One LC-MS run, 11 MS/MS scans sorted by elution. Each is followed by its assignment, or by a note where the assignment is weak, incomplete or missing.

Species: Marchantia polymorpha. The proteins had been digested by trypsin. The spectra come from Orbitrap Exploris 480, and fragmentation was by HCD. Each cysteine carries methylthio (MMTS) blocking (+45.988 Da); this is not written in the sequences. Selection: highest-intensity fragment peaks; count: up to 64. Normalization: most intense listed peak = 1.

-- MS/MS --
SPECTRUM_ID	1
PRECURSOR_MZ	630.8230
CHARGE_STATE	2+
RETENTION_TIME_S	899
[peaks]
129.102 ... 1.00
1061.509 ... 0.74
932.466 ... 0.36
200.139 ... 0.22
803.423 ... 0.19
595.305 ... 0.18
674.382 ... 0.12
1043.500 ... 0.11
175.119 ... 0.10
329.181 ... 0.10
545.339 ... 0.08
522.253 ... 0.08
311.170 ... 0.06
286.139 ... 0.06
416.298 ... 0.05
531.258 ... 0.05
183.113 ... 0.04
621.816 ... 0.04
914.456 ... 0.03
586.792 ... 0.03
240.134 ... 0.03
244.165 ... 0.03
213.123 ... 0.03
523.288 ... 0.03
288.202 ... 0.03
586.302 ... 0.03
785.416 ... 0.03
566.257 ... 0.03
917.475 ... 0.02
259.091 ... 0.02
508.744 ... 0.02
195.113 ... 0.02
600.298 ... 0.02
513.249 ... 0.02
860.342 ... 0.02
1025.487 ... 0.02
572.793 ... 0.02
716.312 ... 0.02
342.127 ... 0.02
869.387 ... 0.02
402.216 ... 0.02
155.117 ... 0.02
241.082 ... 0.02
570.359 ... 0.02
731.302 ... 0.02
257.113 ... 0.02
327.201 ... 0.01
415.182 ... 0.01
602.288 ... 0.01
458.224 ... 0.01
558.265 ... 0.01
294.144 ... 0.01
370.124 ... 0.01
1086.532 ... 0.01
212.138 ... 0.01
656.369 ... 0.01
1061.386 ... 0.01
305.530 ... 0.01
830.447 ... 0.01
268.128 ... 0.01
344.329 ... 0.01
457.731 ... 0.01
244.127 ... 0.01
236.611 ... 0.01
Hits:
1. AKEEEEEKIR [50%]
2. AKEEEEEKLR [50%]
I/L variants: identical fragment masses.
Peak assignments, assuming the first: 1061.509 = y(8), 932.466 = y(7), 200.139 = b(2), 803.423 = y(6), 595.305 = y(9)^2, 674.382 = y(5), 1043.500 = y(8)-H2O, 175.119 = y(1), 329.181 = b(3), 545.339 = y(4), 522.253 = y(8)-H2O^2, 311.170 = b(3)-H2O, 416.298 = y(3), 531.258 = y(8)^2, 183.113 = b(2)-NH3, 621.816 = precursor-H2O^2, 914.456 = y(7)-H2O, 586.792 = y(9)-NH3^2, 288.202 = y(2), 586.302 = y(9)-H2O^2, 785.416 = y(6)-H2O, 259.091 = internal EE, 716.312 = b(6), 402.216 = y(6)^2, 241.082 = internal EE-H2O, 458.224 = b(4), 1086.532 = b(9), 656.369 = y(5)-H2O, 457.731 = y(7)-H2O^2

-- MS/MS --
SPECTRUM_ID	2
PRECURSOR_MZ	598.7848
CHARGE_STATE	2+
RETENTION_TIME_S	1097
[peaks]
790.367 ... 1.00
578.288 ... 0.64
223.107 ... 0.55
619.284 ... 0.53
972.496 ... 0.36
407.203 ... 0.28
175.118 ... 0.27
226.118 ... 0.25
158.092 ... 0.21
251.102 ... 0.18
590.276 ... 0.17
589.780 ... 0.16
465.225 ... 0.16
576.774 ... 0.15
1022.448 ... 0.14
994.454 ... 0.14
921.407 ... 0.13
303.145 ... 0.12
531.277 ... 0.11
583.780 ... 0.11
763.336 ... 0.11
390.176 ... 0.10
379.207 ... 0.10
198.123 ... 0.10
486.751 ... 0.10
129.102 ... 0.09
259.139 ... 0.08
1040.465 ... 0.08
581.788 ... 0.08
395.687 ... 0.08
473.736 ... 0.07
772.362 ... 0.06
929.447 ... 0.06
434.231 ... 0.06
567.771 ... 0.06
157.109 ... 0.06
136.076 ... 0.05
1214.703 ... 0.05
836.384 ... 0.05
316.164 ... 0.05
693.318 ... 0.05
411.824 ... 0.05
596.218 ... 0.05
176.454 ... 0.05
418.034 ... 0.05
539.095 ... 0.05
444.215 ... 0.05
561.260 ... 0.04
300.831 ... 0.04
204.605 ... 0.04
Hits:
1. SYRPDGSTGTR [99%]
Elemental formula: C48H77N17O19
Peak assignments: 790.367 = y(8), 578.288 = y(6), 223.107 = a(2), 619.284 = b(5), 407.203 = b(3), 175.118 = y(1), 158.092 = y(1)-NH3, 251.102 = b(2), 590.276 = precursor-NH3^2, 589.780 = precursor-H2O^2, 465.225 = y(9)-NH3^2, 1022.448 = b(10), 994.454 = a(10), 921.407 = b(9), 763.336 = b(7), 390.176 = b(3)-NH3, 379.207 = a(3), 259.139 = y(2)-NH3, 395.687 = y(8)^2, 473.736 = y(9)^2, 772.362 = y(8)-H2O, 929.447 = y(9)-NH3, 434.231 = y(4), 157.109 = y(1)-H2O, 136.076 = imm(Y), 316.164 = y(3)-NH3, 693.318 = y(7), 561.260 = y(6)-NH3

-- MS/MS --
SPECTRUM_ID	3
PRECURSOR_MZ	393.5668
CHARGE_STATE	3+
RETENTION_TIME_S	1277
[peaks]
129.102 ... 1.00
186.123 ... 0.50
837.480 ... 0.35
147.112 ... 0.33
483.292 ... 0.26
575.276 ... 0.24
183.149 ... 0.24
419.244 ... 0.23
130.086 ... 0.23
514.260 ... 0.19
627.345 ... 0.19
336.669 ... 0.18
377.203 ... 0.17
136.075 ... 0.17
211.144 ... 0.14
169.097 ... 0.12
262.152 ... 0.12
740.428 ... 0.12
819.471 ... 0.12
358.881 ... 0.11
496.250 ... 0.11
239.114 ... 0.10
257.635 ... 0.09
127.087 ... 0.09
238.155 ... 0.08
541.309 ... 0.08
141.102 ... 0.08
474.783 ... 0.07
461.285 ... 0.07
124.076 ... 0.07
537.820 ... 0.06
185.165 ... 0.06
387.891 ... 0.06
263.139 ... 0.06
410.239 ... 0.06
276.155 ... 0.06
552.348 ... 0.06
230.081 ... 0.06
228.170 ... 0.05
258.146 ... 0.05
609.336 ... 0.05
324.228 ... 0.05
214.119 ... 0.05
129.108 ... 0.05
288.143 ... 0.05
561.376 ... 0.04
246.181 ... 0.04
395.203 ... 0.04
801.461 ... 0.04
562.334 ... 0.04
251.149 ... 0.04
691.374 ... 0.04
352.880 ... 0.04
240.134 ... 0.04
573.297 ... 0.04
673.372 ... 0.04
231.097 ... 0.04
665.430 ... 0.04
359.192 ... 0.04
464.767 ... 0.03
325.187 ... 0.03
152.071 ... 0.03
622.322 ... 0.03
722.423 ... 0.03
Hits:
1. NVKPLLHTEK [99%]
Elemental formula: C53H91N15O15
Peak assignments: 129.102 = y(1)-H2O, 186.123 = a(2), 837.480 = y(7), 147.112 = y(1), 483.292 = y(8)^2, 183.149 = internal PL-CO, 419.244 = y(7)^2, 130.086 = y(1)-NH3, 514.260 = y(4), 627.345 = y(5), 377.203 = y(3), 211.144 = internal PL, 740.428 = y(6), 819.471 = y(7)-H2O, 496.250 = y(4)-H2O, 239.114 = internal HT, 257.635 = y(4)^2, 474.783 = y(8)-NH3^2, 461.285 = internal PLLH, 387.891 = precursor-NH3^3, 410.239 = y(7)-H2O^2, 276.155 = y(2), 552.348 = b(5), 228.170 = internal VK, 258.146 = y(2)-H2O, 609.336 = y(5)-H2O, 324.228 = internal PLL, 214.119 = b(2), 562.334 = internal PLLHT, 251.149 = internal LH, 691.374 = internal PLLHTE, 231.097 = internal TE, 665.430 = b(6), 359.192 = y(3)-H2O, 325.187 = b(3)-NH3, 722.423 = y(6)-H2O

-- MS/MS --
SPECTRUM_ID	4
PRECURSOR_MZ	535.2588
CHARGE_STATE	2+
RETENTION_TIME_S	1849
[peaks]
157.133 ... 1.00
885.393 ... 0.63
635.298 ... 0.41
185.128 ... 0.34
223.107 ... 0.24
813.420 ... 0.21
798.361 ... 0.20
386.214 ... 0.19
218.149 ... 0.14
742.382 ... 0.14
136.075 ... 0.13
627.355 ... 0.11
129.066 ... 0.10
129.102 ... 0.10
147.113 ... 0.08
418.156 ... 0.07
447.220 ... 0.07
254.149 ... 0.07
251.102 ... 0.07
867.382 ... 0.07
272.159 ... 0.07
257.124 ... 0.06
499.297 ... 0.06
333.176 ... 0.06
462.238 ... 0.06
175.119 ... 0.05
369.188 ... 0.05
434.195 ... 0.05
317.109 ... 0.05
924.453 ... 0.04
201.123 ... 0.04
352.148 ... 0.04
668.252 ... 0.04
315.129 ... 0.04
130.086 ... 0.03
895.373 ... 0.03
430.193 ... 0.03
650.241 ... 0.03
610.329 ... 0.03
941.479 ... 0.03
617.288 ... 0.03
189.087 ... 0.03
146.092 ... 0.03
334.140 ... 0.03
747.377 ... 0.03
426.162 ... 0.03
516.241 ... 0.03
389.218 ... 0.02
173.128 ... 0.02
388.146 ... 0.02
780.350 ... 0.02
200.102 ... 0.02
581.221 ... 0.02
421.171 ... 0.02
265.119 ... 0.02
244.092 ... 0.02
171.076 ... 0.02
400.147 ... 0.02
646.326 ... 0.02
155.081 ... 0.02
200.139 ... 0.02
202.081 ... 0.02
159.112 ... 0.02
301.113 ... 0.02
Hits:
1. ALSYTSNDAK [99%]
Elemental formula: C45H72N12O18
Peak assignments: 157.133 = a(2), 885.393 = y(8), 635.298 = y(6), 185.128 = b(2), 223.107 = internal SY-CO, 798.361 = y(7), 218.149 = y(2), 136.075 = imm(Y), 129.102 = y(1)-H2O, 147.113 = y(1), 418.156 = internal TSND, 447.220 = y(4), 254.149 = b(3)-H2O, 251.102 = internal SY, 867.382 = y(8)-H2O, 272.159 = b(3), 333.176 = y(3), 434.195 = y(8)-H2O^2, 317.109 = internal SND, 201.123 = y(2)-NH3, 352.148 = internal SYT, 130.086 = y(1)-NH3, 430.193 = y(4)-NH3, 617.288 = y(6)-H2O, 189.087 = internal TS, 334.140 = internal SYT-H2O, 516.241 = y(5)-H2O, 388.146 = internal SNDA, 780.350 = y(7)-H2O, 265.119 = internal YT, 171.076 = internal TS-H2O, 200.139 = y(2)-H2O, 202.081 = internal SN, 301.113 = internal NDA

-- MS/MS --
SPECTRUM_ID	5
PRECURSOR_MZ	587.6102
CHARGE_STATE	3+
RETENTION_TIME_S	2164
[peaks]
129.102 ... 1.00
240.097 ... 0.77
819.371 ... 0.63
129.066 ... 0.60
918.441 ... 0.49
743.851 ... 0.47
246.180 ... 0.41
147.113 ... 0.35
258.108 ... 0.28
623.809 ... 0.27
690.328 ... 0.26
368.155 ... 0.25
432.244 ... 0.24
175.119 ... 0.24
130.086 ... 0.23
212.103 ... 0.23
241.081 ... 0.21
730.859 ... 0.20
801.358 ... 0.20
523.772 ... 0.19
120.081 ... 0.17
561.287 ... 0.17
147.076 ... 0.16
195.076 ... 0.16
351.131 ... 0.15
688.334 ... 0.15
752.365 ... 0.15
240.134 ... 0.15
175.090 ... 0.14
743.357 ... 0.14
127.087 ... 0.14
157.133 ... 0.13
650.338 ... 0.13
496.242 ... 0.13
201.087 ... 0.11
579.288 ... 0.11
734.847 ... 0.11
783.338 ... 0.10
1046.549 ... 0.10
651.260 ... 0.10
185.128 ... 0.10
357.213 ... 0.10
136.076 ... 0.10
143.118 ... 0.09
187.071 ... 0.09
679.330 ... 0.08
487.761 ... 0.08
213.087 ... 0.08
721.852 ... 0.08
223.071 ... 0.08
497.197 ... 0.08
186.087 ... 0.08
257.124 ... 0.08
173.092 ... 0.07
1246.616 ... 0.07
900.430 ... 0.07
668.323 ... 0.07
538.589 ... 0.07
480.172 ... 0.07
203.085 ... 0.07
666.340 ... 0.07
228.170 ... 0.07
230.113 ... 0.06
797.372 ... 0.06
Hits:
1. EQQEAEKVEEEGEVK [99%]
Elemental formula: C72H117N19O32
Peak assignments: 129.102 = y(1)-H2O, 240.097 = b(2)-H2O, 819.371 = y(7), 918.441 = y(8), 743.851 = y(13)-NH3^2, 246.180 = y(2), 147.113 = y(1), 258.108 = b(2), 623.809 = y(11)^2, 690.328 = y(6), 368.155 = b(3)-H2O, 432.244 = y(4), 130.086 = y(1)-NH3, 241.081 = b(2)-NH3, 801.358 = y(7)-H2O, 523.772 = y(9)^2, 561.287 = y(5), 688.334 = y(12)^2, 752.365 = y(13)^2, 743.357 = y(13)-H2O^2, 201.087 = internal EA, 579.288 = y(10)-H2O^2, 357.213 = y(3)-H2O, 187.071 = internal EG, 679.330 = y(12)-H2O^2, 497.197 = b(4)-H2O, 257.124 = internal QQ, 173.092 = internal EA-CO, 1246.616 = y(11), 900.430 = y(8)-H2O, 228.170 = y(2)-H2O, 230.113 = a(2)

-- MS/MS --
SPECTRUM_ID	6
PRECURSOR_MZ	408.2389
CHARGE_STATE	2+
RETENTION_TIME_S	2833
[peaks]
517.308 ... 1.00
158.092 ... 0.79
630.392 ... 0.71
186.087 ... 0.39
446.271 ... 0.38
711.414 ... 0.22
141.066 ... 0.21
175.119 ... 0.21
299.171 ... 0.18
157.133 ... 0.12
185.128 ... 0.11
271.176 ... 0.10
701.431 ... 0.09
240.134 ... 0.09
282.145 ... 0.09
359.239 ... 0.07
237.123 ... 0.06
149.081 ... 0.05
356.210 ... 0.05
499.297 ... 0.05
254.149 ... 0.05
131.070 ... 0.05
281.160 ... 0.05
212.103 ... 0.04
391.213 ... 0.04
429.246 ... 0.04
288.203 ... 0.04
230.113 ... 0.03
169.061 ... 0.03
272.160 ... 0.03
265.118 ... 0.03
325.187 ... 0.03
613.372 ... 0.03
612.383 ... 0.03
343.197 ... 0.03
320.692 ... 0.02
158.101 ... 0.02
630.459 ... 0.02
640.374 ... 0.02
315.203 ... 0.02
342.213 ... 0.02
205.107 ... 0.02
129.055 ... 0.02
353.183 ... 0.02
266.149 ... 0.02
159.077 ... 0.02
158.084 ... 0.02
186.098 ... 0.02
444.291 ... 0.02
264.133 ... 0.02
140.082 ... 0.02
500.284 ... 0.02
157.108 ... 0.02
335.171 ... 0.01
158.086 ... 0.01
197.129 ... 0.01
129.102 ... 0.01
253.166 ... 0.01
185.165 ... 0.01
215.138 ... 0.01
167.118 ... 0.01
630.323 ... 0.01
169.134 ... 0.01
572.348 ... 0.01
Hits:
1. NALASALR [99%]
Elemental formula: C34H62N12O11
Peak assignments: 517.308 = y(5), 158.092 = a(2), 630.392 = y(6), 186.087 = b(2), 446.271 = y(4), 141.066 = internal AS-H2O, 175.119 = y(1), 299.171 = b(3), 157.133 = internal AL-CO, 185.128 = internal AL, 271.176 = a(3), 701.431 = y(7), 282.145 = b(3)-NH3, 359.239 = y(3), 499.297 = y(5)-H2O, 254.149 = internal LAS-H2O, 281.160 = b(3)-H2O, 212.103 = internal ASA-H2O, 429.246 = y(4)-NH3, 288.203 = y(2), 230.113 = internal ASA, 169.061 = b(2)-NH3, 272.160 = internal LAS, 613.372 = y(6)-NH3, 612.383 = y(6)-H2O, 343.197 = internal ALAS, 342.213 = y(3)-NH3, 353.183 = b(4)-NH3, 159.077 = internal AS, 500.284 = y(5)-NH3, 157.108 = y(1)-H2O

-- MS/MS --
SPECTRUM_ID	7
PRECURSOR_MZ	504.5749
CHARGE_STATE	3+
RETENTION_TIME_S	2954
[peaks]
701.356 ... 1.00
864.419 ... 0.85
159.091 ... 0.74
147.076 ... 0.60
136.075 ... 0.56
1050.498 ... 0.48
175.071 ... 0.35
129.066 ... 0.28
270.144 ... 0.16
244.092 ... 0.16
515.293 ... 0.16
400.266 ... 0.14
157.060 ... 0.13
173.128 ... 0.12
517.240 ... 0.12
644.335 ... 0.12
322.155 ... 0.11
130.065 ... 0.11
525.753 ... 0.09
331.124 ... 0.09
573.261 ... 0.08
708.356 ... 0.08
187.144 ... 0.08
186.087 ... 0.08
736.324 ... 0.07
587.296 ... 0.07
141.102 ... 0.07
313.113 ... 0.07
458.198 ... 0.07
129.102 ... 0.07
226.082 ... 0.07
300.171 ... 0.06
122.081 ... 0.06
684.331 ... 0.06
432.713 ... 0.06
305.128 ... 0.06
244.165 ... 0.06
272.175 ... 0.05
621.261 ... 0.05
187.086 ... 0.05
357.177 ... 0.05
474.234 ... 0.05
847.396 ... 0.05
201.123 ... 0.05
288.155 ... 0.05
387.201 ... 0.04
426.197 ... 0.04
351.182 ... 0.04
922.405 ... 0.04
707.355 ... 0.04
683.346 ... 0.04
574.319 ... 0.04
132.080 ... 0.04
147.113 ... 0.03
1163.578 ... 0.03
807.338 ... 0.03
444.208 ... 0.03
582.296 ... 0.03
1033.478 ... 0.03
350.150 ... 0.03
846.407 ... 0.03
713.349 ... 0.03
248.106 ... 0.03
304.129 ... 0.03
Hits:
1. SSSSIWYGEDRPK [99%]
Elemental formula: C66H98N18O23
Peak assignments: 701.356 = y(6), 864.419 = y(7), 159.091 = imm(W), 147.076 = a(2), 136.075 = imm(Y), 1050.498 = y(8), 175.071 = b(2), 270.144 = internal SSI-H2O, 244.092 = b(3)-H2O, 515.293 = y(4), 400.266 = y(3), 157.060 = b(2)-H2O, 173.128 = internal SI-CO, 517.240 = y(8)-NH3^2, 644.335 = y(5), 322.155 = internal WY-CO, 525.753 = y(8)^2, 331.124 = b(4)-H2O, 458.198 = internal GEDR, 129.102 = y(1)-H2O, 300.171 = internal IW, 684.331 = y(6)-NH3, 432.713 = y(7)^2, 244.165 = y(2), 272.175 = internal IW-CO, 474.234 = internal SSIW, 847.396 = y(7)-NH3, 201.123 = internal SI, 288.155 = internal SSI, 387.201 = internal SIW, 351.182 = y(6)^2, 683.346 = y(6)-H2O, 147.113 = y(1), 1163.578 = y(9), 444.208 = b(5)-H2O, 582.296 = y(9)^2, 1033.478 = y(8)-NH3, 350.150 = internal WY, 846.407 = y(7)-H2O

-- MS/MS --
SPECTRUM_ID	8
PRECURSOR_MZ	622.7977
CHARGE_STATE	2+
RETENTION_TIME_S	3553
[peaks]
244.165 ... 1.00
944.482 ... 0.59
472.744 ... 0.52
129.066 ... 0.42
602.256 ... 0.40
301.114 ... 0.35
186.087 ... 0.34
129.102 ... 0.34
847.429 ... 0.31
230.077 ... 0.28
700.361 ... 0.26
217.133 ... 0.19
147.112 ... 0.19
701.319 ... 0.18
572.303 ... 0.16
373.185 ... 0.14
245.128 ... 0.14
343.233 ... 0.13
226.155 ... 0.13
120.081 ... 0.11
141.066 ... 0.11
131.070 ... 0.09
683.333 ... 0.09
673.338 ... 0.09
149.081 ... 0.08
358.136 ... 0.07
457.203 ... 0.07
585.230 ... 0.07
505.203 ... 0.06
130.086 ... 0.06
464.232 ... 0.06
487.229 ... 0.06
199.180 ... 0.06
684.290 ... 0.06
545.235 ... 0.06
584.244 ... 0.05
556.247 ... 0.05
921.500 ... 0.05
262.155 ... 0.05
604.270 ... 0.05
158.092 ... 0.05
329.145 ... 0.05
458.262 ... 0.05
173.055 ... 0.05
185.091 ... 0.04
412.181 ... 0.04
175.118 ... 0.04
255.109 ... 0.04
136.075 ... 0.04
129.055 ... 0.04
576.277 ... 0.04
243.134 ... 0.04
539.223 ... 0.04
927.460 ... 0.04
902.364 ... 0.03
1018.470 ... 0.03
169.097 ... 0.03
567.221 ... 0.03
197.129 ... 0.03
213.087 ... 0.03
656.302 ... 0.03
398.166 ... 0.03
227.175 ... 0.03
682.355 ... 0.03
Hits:
1. AGGDPFQNDVPK [99%]
Elemental formula: C54H81N15O19
Peak assignments: 244.165 = y(2), 944.482 = y(8), 472.744 = y(8)^2, 129.066 = b(2), 602.256 = internal PFQND, 301.114 = b(4), 186.087 = b(3), 129.102 = y(1)-H2O, 847.429 = y(7), 230.077 = internal ND, 700.361 = y(6), 217.133 = internal PF-CO, 147.112 = y(1), 701.319 = internal PFQNDV, 572.303 = y(5), 373.185 = internal PFQ, 245.128 = internal PF, 343.233 = y(3), 226.155 = y(2)-H2O, 120.081 = imm(F), 683.333 = y(6)-NH3, 358.136 = internal QND, 457.203 = internal QNDV, 505.203 = internal FQND, 130.086 = y(1)-NH3, 464.232 = y(8)-NH3^2, 487.229 = internal PFQN, 545.235 = b(6), 158.092 = a(3), 329.145 = internal NDV, 458.262 = y(4), 173.055 = internal GD, 185.091 = internal DP-CO, 927.460 = y(8)-NH3, 902.364 = b(9), 197.129 = internal VP, 213.087 = internal DP, 398.166 = b(5), 682.355 = y(6)-H2O

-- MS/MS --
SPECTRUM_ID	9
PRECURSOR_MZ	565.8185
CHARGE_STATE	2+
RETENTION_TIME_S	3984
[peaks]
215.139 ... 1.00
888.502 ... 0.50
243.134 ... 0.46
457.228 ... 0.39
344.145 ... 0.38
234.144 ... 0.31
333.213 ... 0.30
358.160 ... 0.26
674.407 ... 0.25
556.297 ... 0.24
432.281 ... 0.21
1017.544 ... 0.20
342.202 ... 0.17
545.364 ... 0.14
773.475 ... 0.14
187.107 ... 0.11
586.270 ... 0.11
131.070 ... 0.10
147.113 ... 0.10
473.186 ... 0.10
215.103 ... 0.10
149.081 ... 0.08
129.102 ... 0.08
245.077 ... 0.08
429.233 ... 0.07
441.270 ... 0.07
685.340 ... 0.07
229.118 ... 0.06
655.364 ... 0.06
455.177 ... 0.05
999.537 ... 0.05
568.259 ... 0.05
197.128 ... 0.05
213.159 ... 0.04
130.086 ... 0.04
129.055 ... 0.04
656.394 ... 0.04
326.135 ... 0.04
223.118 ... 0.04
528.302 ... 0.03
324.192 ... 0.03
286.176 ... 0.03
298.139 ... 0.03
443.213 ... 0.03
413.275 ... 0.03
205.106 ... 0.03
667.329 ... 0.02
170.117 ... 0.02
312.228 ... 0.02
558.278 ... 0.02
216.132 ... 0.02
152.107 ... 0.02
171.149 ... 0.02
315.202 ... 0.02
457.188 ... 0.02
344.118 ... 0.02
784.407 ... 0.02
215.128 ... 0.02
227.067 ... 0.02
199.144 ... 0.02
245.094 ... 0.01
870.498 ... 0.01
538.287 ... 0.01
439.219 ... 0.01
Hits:
1. LEDVEIVVSK [99%]
Elemental formula: C50H87N11O18
Peak assignments: 215.139 = a(2), 888.502 = y(8), 243.134 = b(2), 457.228 = b(4), 344.145 = internal EDV, 234.144 = y(2), 333.213 = y(3), 358.160 = b(3), 674.407 = y(6), 432.281 = y(4), 1017.544 = y(9), 342.202 = internal VEI, 545.364 = y(5), 773.475 = y(7), 187.107 = internal VS, 586.270 = b(5), 147.113 = y(1), 473.186 = internal EDVE, 215.103 = internal DV, 129.102 = y(1)-H2O, 245.077 = internal ED, 429.233 = a(4), 441.270 = internal VEIV, 229.118 = internal VE, 999.537 = y(9)-H2O, 568.259 = b(5)-H2O, 213.159 = internal IV, 130.086 = y(1)-NH3, 656.394 = y(6)-H2O, 326.135 = internal EDV-H2O, 324.192 = internal VEI-H2O, 286.176 = internal VVS, 312.228 = internal IVV, 558.278 = a(5), 216.132 = y(2)-H2O, 171.149 = internal VV-CO, 315.202 = y(3)-H2O, 227.067 = internal ED-H2O, 199.144 = internal VV, 870.498 = y(8)-H2O, 439.219 = b(4)-H2O

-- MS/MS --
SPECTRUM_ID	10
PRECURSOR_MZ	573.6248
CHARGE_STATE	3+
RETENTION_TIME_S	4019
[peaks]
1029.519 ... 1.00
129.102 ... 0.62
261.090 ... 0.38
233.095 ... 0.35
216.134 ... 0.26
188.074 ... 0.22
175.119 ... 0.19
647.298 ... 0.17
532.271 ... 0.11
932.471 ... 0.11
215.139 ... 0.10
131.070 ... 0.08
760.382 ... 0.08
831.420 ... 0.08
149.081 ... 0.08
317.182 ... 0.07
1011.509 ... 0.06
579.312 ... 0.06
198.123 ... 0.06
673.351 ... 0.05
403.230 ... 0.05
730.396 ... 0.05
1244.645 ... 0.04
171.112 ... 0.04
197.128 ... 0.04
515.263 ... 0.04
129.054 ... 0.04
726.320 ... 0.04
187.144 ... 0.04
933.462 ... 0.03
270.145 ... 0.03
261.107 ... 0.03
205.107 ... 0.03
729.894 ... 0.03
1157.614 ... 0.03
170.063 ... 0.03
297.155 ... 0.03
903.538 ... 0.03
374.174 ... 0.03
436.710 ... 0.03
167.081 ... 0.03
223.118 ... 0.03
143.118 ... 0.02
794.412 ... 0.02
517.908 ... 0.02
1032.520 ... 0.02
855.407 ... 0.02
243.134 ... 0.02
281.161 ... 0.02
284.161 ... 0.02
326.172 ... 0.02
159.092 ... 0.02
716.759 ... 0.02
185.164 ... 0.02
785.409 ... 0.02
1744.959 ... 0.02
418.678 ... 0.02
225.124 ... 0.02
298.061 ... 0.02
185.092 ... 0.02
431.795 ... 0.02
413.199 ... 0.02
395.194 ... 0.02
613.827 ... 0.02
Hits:
1. MEITSKPTALDEIDR [99%]
Elemental formula: C72H123N19O27S
Peak assignments: 1029.519 = y(9), 261.090 = b(2), 233.095 = a(2), 216.134 = internal SK, 175.119 = y(1), 647.298 = y(5), 532.271 = y(4), 932.471 = y(8), 215.139 = internal IT, 760.382 = y(6), 831.420 = y(7), 317.182 = internal TSK, 1011.509 = y(9)-H2O, 579.312 = y(10)^2, 198.123 = internal SK-H2O, 673.351 = y(12)^2, 403.230 = y(3), 730.396 = y(13)^2+i, 1244.645 = y(11), 197.128 = internal IT-H2O, 515.263 = y(9)^2, 187.144 = internal IT-CO, 270.145 = internal PTA, 729.894 = y(13)^2, 1157.614 = y(10), 374.174 = b(3), 794.412 = y(14)^2, 243.134 = internal EI, 785.409 = y(14)-H2O^2, 225.124 = internal EI-H2O, 613.827 = y(11)-H2O^2

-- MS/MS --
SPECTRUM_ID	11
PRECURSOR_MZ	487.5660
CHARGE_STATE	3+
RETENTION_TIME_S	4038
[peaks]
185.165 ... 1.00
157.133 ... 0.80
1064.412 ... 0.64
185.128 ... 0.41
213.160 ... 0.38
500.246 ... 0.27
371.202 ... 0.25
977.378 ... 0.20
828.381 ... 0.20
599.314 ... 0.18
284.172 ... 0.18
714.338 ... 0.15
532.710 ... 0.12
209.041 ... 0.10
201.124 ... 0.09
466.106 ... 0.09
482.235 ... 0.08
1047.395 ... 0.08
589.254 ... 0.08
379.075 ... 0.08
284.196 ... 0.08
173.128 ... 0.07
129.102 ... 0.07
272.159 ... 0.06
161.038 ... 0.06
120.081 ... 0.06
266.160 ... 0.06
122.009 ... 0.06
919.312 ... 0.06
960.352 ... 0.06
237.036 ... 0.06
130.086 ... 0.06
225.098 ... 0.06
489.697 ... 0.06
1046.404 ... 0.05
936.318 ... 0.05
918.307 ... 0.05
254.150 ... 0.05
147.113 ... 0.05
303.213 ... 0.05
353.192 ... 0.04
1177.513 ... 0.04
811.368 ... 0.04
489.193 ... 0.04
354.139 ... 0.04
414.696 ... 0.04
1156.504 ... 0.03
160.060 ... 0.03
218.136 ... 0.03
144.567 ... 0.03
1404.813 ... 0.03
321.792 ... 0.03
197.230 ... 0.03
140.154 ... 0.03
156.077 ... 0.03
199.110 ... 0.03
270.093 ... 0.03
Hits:
1. VLALSCNDVESHK [99%]
Elemental formula: C60H101N17O21S2
Peak assignments: 185.165 = a(2), 157.133 = internal LA-CO, 1064.412 = y(9), 185.128 = internal LA, 213.160 = b(2), 500.246 = y(4), 371.202 = y(3), 977.378 = y(8), 828.381 = y(7), 599.314 = y(5), 284.172 = y(2), 714.338 = y(6), 532.710 = y(9)^2, 209.041 = internal SC-CO, 201.124 = internal LS, 466.106 = internal SCND, 482.235 = y(4)-H2O, 589.254 = y(10)^2, 379.075 = internal CND, 284.196 = b(3), 173.128 = internal LS-CO, 129.102 = y(1)-H2O, 272.159 = internal ALS, 266.160 = y(2)-H2O, 960.352 = y(8)-NH3, 237.036 = internal SC, 130.086 = y(1)-NH3, 225.098 = internal SH, 1046.404 = y(9)-H2O, 254.150 = internal ALS-H2O, 147.113 = y(1), 353.192 = y(3)-H2O, 1177.513 = b(11), 489.193 = y(8)^2, 354.139 = internal ESH, 414.696 = y(7)^2